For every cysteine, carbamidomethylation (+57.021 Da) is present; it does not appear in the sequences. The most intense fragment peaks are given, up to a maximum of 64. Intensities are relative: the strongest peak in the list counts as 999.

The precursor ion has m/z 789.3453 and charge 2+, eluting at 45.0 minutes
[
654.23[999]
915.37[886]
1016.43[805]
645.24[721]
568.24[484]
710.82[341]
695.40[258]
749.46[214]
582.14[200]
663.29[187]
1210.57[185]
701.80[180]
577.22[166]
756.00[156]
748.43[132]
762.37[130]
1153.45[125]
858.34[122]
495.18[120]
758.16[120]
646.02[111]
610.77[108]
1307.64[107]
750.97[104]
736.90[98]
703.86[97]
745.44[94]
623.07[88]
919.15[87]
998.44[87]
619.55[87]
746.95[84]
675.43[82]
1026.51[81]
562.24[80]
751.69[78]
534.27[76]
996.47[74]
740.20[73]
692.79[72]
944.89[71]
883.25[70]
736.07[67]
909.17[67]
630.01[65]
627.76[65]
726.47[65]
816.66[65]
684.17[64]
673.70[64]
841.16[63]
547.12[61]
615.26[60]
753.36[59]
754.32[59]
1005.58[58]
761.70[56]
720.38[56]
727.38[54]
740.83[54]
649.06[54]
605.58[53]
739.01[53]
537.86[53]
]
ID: [Formyl]-ELPGHTGYLSCCR
How sure: 0.85
Other possibilities: something else (prob. 0.15)
Modifications: formylation on the N-terminus
Monoisotopic mass: 1576.6762 Da
Explained intensity: 63%
Cleavages seen: 10 of 12
Residues the ladder does not order: C11-R13
Annotation: {"495.18": "y3+", "534.27": "a5+", "562.24": "b5+", "568.24": "y9-H2O++", "577.22": "y9++", "582.14": "y4+", "645.24": "b6-H2O+ or y11-H2O++", "654.23": "y11++", "663.29": "b6+", "695.40": "y5+", "710.82": "y12++", "720.38": "b7+", "858.34": "y6+", "883.25": "b8+", "915.37": "y7+", "996.47": "b9+", "998.44": "y8-H2O+", "1016.43": "y8+", "1153.45": "y9+", "1210.57": "y10+", "1307.64": "y11+"}

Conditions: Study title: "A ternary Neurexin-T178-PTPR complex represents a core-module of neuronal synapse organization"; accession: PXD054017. Species in the dataset: Mus musculus and Rattus norvegicus. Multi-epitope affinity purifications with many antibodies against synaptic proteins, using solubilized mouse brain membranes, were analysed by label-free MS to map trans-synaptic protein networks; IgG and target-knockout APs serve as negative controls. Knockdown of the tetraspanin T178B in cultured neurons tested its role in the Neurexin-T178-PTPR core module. Digestion enzyme: trypsin. Peptide fragmentation: CID. Low-resolution MS/MS; allow 0.5 m/z on fragment masses.